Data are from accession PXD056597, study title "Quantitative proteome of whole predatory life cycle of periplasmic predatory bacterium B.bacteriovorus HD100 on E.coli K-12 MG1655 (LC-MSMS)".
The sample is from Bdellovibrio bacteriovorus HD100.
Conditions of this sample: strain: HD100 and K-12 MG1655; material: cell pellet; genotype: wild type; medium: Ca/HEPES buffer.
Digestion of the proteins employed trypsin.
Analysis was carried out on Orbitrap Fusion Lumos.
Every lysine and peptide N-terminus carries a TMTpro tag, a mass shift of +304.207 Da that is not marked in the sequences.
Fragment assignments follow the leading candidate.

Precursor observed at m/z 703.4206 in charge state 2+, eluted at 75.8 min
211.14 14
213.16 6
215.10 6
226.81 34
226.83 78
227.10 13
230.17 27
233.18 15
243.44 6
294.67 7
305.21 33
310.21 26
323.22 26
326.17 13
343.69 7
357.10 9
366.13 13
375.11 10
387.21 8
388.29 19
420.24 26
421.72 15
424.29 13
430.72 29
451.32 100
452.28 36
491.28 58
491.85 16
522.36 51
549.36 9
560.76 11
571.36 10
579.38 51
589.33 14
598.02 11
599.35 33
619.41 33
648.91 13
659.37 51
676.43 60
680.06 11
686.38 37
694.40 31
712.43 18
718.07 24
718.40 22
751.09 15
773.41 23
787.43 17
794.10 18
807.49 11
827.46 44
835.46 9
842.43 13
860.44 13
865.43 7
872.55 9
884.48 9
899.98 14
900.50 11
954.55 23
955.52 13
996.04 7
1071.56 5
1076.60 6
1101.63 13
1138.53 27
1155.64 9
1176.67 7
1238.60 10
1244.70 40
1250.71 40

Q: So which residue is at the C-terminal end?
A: K (lysine).

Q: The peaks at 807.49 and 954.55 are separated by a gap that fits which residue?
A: The gap amounts to 147.06; the matching residue is phenylalanine (F) at residue mass 147.07.

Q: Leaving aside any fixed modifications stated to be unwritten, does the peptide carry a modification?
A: None.

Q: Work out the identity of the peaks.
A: y1 +K (451.32) | y2 +A (522.36) | y3 +G (579.38) | y4 +D (694.40) | y5 +I (807.49) | y6 +F (954.55) | b1 +F (452.28) | b2 +F (599.35) | b3 +I (712.43) | b4 +D (827.46) | b5 +G (884.48) | b6 +A (955.52) | a1 (424.29) | a2 (571.36) | intact tag (305.21)

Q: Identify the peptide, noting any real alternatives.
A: FFIDGAK, near certain, 99%

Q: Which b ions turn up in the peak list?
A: b1, b2, b3, b4, b5 and b6.

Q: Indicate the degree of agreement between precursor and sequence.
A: Error in ppm: +0.3 (calculated m/z 703.4204).

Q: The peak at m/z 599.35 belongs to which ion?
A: m/z 599.35 is assigned as b2, that is, the first 2 residues (FF), charge 1+.